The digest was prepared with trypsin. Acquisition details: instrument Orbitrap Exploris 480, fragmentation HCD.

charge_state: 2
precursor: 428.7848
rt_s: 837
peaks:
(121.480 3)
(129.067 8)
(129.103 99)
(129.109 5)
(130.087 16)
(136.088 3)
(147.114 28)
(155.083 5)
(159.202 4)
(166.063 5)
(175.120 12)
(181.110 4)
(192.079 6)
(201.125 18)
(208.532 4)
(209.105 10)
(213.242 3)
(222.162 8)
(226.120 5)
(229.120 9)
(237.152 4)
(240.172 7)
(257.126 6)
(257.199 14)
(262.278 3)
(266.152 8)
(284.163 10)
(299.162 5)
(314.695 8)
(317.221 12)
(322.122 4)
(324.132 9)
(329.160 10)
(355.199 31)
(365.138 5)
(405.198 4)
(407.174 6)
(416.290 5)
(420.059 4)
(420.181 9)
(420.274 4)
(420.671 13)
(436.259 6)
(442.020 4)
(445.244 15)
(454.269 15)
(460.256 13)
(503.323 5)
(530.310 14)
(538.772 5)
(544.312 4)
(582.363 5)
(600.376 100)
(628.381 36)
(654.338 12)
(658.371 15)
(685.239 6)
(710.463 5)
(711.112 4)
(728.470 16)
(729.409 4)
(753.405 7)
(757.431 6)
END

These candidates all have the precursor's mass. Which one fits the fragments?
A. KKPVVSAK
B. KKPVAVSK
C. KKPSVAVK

Option C.

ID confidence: very high, 99%
Annotated peaks: y6 (600.376), y1-18 (129.103), int(PSVA) (355.199), y1 (147.114), y7 (728.470), y1-17 (130.087), int(PSVAV) (454.269), b2 (257.199), y3 (317.221), int(PSV) (284.163), int(PSV-18) (266.152), b2-17 (240.172), y5 (503.323), b7 (710.463), y6-18 (582.363), y4 (416.290), prec-17(2+) (420.274)